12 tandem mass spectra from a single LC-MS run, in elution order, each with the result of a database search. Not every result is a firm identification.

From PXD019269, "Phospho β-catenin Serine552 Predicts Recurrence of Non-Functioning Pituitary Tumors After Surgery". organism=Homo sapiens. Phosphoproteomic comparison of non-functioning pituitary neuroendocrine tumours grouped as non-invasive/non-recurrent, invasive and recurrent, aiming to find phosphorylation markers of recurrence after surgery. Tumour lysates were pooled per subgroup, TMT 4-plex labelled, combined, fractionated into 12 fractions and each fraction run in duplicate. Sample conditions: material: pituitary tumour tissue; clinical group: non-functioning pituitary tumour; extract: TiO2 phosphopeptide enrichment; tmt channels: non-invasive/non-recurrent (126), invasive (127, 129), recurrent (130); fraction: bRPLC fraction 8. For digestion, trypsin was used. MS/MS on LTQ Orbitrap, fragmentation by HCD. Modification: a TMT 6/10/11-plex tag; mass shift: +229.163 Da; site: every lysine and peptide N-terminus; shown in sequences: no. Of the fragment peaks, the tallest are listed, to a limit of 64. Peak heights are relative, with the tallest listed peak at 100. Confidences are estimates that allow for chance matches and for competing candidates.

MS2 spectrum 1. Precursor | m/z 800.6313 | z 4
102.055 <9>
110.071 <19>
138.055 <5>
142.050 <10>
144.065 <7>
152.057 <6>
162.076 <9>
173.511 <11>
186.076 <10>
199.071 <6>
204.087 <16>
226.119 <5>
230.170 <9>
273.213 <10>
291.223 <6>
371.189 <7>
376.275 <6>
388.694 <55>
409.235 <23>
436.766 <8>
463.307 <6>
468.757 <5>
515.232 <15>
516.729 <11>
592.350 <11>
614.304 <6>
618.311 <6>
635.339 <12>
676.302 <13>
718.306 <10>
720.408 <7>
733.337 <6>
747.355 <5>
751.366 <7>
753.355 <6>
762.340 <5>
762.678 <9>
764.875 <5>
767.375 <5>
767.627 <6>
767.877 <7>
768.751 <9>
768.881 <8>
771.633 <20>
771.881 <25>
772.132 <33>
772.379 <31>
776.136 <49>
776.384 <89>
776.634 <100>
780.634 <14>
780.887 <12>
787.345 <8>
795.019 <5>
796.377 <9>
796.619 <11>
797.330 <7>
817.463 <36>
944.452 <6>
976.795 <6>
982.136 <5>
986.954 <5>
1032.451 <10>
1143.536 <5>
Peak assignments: 376.275 y1 +K, 463.307 y2 +S, 592.350 y3 +E, 720.408 y4 +Q, 817.463 y5 +P, 409.235 y5^2, 986.954 y16^2, 614.304 b6^2, 795.019 b17^3, 468.757 y6-H2O^2, 436.766 b4-H3PO4^2, 776.136 parent-H3PO4^4, 796.377 parent-NH3^4, 102.055 imm E, 110.071 imm H, 230.170 tag ion, 776.384 parent-H3PO4^4 13C, 776.634 parent-H3PO4^4 13C2
Assignment: EKSS[Phospho]QESGEETGSQENHPQESK
P(correct): 50%
Runners-up: EKS[Phospho]SQESGEETGSQENHPQESK (prob. 40%)
The site of the modification is ambiguous.

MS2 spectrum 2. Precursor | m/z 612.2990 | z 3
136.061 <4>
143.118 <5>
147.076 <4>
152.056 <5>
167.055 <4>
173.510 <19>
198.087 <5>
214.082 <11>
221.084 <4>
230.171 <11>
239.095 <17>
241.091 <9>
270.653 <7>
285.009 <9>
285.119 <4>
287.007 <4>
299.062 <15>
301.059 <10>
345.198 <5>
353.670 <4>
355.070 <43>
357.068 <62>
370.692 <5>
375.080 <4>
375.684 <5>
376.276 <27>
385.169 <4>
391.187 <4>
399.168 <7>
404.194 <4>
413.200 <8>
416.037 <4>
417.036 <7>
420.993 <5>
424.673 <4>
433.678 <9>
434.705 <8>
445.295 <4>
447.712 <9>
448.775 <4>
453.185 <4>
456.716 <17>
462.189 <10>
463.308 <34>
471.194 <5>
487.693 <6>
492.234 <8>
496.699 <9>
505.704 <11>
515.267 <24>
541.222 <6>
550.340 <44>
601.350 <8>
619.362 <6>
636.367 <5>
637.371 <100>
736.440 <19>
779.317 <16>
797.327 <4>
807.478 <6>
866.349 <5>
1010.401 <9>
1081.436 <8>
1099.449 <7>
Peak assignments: 376.276 y1 +K, 463.308 y2 +S, 550.340 y3 +S, 637.371 y4 +S, 736.440 y5 +V, 807.478 y6 +A, 345.198 b1 +D, 797.327 b5, 1099.449 b9, 445.295 y2-H2O, 619.362 y4-H2O, 515.267 b3-H3PO4, 779.317 b5-H2O, 866.349 b6-H2O, 1010.401 b8-H2O, 1081.436 b9-H2O, 230.171 tag ion
Assignment: DTS[Phospho]PSSGSAVSSSK
P(correct): 90%
Runners-up: DT[Phospho]SPSSGSAVSSSK (prob. 5%)
The site of the modification is ambiguous.

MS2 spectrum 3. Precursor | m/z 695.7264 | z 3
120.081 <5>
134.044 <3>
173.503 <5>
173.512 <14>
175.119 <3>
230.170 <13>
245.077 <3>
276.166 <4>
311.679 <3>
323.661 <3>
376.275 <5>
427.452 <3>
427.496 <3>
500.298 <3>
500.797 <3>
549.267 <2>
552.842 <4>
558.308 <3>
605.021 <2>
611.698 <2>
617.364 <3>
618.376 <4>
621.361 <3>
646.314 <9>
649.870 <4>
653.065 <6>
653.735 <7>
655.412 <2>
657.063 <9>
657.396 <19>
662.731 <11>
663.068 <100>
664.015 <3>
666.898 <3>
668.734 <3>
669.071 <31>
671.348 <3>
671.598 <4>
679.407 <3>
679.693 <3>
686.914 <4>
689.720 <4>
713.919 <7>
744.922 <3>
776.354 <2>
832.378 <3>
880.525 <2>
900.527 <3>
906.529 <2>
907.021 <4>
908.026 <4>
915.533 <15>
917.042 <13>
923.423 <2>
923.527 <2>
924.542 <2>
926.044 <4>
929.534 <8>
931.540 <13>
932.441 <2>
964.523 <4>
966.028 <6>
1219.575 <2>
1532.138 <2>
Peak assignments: 376.275 y1 +K, 618.376 y3 +NQ, 552.842 y5^2 +KE, 617.364 y6^2 +E, 666.898 y7^2 +V, 744.922 y9-H3PO4^2, 655.412 b4-H3PO4, 663.068 parent-H3PO4^3, 689.720 parent-H2O^3, 230.170 tag ion
Assignment: IRS[Phospho]SVEKENQK
P(correct): 50%
Runners-up: IRSS[Phospho]VEKENQK (prob. 45%)
The site of the modification is ambiguous.

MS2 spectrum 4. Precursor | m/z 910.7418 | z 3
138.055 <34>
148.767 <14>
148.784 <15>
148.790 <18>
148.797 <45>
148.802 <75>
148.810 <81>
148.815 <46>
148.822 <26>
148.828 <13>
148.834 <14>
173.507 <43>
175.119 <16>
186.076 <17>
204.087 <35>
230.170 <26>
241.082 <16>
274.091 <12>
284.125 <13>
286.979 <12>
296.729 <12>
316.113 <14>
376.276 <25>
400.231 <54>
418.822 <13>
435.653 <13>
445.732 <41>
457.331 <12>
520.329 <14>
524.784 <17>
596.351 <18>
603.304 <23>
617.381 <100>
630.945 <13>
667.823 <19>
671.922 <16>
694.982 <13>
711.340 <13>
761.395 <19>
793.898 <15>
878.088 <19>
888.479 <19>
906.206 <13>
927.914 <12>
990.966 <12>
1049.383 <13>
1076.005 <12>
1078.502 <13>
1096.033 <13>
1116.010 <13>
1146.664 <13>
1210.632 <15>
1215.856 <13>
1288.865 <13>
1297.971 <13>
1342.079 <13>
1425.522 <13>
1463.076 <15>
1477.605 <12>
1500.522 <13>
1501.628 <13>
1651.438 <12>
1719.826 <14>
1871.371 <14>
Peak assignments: 175.119 y1 +R, 400.231 y3 +PQ, 596.351 y5 +PV, 445.732 b5^2, 603.304 b8^2 +SVE, 667.823 b9^2 +E, 711.340 b10^2 +S, 878.088 parent-H3PO4^3, 230.170 tag ion
Assignment: REPYDSVEESSESENS[Phospho]PVPQR
P(correct): 75%
Runners-up: REPYDSVEESSES[Phospho]ENSPVPQR (prob. 15%); something unlisted (prob. 10%)
The site of the modification is ambiguous.

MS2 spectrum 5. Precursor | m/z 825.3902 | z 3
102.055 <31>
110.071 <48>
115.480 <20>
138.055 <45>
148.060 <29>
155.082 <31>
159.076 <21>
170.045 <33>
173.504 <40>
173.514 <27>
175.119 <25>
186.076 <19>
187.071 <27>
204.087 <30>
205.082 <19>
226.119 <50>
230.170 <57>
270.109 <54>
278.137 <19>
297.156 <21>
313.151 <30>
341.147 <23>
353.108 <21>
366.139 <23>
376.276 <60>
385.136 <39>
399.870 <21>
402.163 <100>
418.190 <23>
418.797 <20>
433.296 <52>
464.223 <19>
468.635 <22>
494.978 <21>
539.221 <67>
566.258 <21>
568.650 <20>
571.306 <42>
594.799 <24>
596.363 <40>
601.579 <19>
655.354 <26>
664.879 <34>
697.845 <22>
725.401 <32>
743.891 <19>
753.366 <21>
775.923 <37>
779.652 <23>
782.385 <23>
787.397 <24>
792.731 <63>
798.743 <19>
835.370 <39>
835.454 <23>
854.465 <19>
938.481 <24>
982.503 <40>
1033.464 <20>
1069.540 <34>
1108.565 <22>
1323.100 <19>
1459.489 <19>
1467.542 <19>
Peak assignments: 376.276 y1 +K, 433.296 y2 +G, 596.363 y3 +Y, 725.401 y4 +E, 982.503 y6 +EQ, 1069.540 y7 +S, 697.845 y10^2 +TSH, 835.454 y5-H2O, 594.799 y8-H2O^2, 571.306 b4-H3PO4, 782.385 b6-H3PO4, 792.731 parent-H3PO4^3, 102.055 imm E, 110.071 imm H, 230.170 tag ion
Assignment: GSS[Phospho]QPNLSTSHSEQEYGK
P(correct): 70%
Runners-up: GS[Phospho]SQPNLSTSHSEQEYGK (prob. 20%)
The site of the modification is ambiguous.

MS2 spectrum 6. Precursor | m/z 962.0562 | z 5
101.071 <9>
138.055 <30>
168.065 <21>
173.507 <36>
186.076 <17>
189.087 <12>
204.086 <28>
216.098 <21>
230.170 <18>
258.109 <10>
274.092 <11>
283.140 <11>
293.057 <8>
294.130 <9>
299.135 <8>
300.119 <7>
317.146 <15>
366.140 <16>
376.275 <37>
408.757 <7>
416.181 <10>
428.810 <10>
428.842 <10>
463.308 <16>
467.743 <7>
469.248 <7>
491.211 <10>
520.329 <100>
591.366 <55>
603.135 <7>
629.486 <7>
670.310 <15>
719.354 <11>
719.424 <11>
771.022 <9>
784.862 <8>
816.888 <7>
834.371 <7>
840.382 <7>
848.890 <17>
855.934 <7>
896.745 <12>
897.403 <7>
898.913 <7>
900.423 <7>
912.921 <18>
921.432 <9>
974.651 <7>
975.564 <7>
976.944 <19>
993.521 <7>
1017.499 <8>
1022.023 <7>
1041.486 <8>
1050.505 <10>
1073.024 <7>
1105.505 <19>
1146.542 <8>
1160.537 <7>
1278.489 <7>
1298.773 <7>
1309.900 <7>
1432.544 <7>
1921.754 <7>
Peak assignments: 376.275 y1 +K, 463.308 y2 +S, 520.329 y3 +G, 591.366 y4 +A, 719.424 y5 +Q, 719.354 b4, 1105.505 b7 +QEE, 670.310 b9^2 +PH, 848.890 b12^2 +VEE, 912.921 b13^2 +Q, 976.944 b14^2 +Q, 1050.505 b23^3, 840.382 b12-NH3^2, 216.098 int. AGS, 299.135 int. TSQ-H2O, 317.146 int. TSQ, 101.071 imm Q, 230.170 tag ion
Assignment: M[Oxidation]QVDQEEPHVEEQQQQTPAENKAESEEM[Oxidation]ETSQAGSK
P(correct): 90%

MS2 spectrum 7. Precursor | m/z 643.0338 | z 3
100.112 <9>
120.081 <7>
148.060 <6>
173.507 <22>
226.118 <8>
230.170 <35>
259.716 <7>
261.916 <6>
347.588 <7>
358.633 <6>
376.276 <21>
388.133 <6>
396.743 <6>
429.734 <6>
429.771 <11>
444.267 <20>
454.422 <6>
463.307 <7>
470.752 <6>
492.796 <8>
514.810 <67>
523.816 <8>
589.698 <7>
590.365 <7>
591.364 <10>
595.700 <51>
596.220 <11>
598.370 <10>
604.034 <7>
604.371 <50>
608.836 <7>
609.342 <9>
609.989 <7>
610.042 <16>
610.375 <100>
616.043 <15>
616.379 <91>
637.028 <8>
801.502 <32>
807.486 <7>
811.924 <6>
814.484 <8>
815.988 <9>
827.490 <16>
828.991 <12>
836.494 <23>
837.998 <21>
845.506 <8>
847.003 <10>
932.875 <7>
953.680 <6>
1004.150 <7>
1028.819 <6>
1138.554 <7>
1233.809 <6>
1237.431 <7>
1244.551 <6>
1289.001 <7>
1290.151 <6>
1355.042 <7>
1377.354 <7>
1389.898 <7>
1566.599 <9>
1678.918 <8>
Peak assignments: 376.276 y1 +K, 463.307 y2 +S, 591.364 y3 +Q, 801.502 y5 +PI, 444.267 b2 +VD, 429.771 b4^2 +GK, 514.810 b6-H3PO4^2, 610.375 parent-H3PO4^3, 637.028 parent-H2O^3, 230.170 tag ion
Assignment: VDGKTS[Phospho]PIQSK
P(correct): 90%
Runners-up: VDGKT[Phospho]SPIQSK (prob. 5%)
The site of the modification is ambiguous.

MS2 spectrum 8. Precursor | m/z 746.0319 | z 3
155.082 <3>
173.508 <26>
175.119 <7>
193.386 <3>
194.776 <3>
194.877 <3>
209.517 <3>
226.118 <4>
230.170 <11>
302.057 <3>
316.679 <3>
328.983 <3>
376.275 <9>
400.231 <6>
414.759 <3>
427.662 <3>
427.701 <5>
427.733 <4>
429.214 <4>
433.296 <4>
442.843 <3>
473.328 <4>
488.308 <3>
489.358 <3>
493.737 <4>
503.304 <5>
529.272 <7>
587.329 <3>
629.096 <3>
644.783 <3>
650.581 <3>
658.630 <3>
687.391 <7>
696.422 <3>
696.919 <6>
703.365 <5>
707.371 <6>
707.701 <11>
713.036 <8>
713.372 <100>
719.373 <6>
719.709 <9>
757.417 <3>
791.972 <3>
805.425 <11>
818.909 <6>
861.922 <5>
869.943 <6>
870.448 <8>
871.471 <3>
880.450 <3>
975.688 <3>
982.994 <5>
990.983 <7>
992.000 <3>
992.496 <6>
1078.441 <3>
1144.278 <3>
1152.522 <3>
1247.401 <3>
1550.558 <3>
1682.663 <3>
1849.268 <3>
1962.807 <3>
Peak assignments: 175.119 y1 +R, 400.231 y3 +PQ, 529.272 y4 +E, 429.214 y7^2 +GRD, 493.737 y8^2 +E, 503.304 b3 +SVS, 687.391 b5 +PS, 871.471 b7 +PS, 861.922 y16-H3PO4^2, 805.425 b14-H3PO4^2, 869.943 b15-H3PO4^2, 713.372 parent-H3PO4^3, 230.170 tag ion, 870.448 b15-H3PO4^2 13C
Assignment: SVSPSPSVLS[Phospho]EGRDEPQR
P(correct): 95%

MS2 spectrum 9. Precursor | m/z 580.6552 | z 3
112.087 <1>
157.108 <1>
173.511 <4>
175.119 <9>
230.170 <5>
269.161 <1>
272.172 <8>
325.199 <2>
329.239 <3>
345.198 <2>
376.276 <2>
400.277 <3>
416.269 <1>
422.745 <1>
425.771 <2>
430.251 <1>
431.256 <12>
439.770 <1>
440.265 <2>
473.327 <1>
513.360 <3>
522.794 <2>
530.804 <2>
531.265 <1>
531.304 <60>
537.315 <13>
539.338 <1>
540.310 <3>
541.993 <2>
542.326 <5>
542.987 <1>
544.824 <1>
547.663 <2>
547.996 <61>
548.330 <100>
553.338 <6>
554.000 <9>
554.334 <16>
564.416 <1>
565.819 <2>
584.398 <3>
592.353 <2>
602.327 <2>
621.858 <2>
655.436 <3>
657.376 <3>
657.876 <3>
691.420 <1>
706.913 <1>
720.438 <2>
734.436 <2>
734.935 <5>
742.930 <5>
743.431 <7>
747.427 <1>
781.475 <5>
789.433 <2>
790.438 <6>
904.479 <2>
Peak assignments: 175.119 y1 +R, 440.265 y4 +PPA, 537.315 y5 +P, 269.161 y5^2, 431.256 y8^2 +PAR, 329.239 b1 +V, 400.277 b2 +A, 513.360 b3 +L, 584.398 b4 +A, 655.436 b5 +A, 602.327 b10^2, 157.108 y1-H2O, 325.199 y3-H2O, 747.427 y7-NH3, 422.745 y8-NH3^2, 621.858 y13-H3PO4^2, 657.376 y14-H3PO4^2, 781.475 b7-H3PO4, 553.338 b10-H3PO4^2, 734.436 b14-H3PO4^2, 547.996 parent-H3PO4^3, 112.087 imm R-NH3, 230.170 tag ion, 548.330 parent-H3PO4^3 13C, 657.876 y14-H3PO4^2 13C
Assignment: VALAAGS[Phospho]PARPPPAR
P(correct): 99%

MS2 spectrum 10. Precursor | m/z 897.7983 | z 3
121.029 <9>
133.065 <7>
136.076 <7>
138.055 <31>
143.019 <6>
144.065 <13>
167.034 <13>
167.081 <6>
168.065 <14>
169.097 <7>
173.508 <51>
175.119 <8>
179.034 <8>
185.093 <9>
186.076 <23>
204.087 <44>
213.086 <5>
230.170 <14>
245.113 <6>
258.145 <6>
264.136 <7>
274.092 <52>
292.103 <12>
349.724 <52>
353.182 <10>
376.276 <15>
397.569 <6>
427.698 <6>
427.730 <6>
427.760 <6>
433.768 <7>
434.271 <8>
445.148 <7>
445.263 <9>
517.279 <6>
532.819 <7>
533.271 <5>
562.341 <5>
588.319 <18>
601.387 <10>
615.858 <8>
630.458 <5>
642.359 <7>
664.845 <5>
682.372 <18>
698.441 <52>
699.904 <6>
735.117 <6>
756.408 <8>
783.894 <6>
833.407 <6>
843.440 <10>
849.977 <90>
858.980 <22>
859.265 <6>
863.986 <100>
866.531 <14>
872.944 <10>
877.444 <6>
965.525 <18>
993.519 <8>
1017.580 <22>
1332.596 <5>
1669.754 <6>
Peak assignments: 376.276 y1 +K, 601.387 y3 +PQ, 698.441 y4 +P, 349.724 y4^2, 866.531 y6 +PA, 433.768 y6^2, 532.819 y8^2 +PT, 664.845 y10^2 +PS[Phospho], 517.279 b3 +ESA, 588.319 b4 +A, 756.408 b6 +PA, 843.440 b7 +S, 615.858 y10-H3PO4^2, 699.904 y12-H3PO4^2, 783.894 y13-NH3^2, 993.519 b9-H2O, 353.182 int. PASP, 230.170 tag ion
Assignment: ESAAPASPAPSPAPS[Phospho]PTPAPPQK
P(correct): 85%
Runners-up: ESAAPASPAPSPAPSPT[Phospho]PAPPQK (prob. 10%)
The site of the modification is ambiguous.

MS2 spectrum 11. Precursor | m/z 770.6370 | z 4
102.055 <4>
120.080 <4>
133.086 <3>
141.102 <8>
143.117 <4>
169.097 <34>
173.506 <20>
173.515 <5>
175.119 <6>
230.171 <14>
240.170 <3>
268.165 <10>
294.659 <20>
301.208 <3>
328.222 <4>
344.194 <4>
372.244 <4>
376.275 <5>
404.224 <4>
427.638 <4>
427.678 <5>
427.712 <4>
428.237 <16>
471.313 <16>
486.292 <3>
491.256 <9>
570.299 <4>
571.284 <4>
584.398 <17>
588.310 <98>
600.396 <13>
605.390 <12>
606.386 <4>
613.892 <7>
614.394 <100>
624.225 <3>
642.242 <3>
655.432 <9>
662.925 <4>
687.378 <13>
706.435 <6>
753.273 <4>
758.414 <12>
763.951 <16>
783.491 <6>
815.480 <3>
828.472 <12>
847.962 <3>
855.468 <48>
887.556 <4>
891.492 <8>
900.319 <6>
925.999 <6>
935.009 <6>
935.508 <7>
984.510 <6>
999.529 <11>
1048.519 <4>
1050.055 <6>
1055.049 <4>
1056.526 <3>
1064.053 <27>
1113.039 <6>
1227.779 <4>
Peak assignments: 175.119 y1 +R, 404.224 y4 +GTA, 491.256 y5 +S, 588.310 y6 +P, 294.659 y6^2, 687.378 y7 +V, 344.194 y7^2, 758.414 y8 +A, 855.468 y9 +P, 428.237 y9^2, 984.510 y10 +E, 301.208 b1 +A, 372.244 b2 +A, 471.313 b3 +V, 584.398 b4 +L, 655.432 b5 +A, 783.491 b6 +Q, 1227.779 b8 +SK, 614.394 b8^2, 662.925 b9^2 +P, 706.435 b10^2 +S, 763.951 b11^2 +D, 828.472 b12^2 +E, 1048.519 b16^2, 1113.039 b17^2 +E, 570.299 y6-H2O, 571.284 y6-NH3, 1056.526 y19-H3PO4^2, 605.390 b8-H2O^2, 891.492 b14-H3PO4^2, 935.009 b15-H3PO4^2, 999.529 b16-H3PO4^2, 1064.053 b17-H3PO4^2, 141.102 int. PA-CO, 169.097 int. PA, 268.165 int. PAV, 102.055 imm E, 230.171 tag ion, 935.508 b15-H3PO4^2 13C
Assignment: AAVLAQSKPSDEGS[Phospho]SEEPAVPSGTAR
P(correct): 80%
Runners-up: AAVLAQSKPSDEGSS[Phospho]EEPAVPSGTAR (prob. 20%)
The site of the modification is ambiguous.

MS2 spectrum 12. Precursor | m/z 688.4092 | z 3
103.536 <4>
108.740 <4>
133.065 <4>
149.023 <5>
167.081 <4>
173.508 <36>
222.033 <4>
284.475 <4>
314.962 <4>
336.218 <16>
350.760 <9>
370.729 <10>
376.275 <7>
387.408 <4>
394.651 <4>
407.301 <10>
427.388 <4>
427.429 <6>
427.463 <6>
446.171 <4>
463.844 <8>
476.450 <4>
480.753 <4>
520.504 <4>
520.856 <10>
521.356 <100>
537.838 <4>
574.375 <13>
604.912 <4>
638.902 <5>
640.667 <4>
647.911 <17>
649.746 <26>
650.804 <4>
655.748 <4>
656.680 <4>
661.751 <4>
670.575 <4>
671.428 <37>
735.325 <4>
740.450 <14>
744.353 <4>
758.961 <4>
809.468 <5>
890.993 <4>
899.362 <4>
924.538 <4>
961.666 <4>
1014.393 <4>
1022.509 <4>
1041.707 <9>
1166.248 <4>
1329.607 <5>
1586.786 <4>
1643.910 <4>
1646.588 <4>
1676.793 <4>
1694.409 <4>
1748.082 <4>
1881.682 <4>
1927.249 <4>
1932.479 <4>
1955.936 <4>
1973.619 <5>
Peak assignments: 376.275 y1 +K, 574.375 y3 +PT, 671.428 y4 +P, 336.218 y4^2, 1022.509 y7 +PSS[Phospho], 350.760 b2^2 +KL, 407.301 b3^2 +L, 463.844 b4^2 +L, 1041.707 b5 +D, 521.356 b5^2, 740.450 y5-H3PO4, 370.729 y5-H3PO4^2, 924.538 y7-H3PO4, 647.911 b8-H3PO4^2, 655.748 parent-H3PO4^3
Assignment: KLLLDPSS[Phospho]PPTK
P(correct): 98%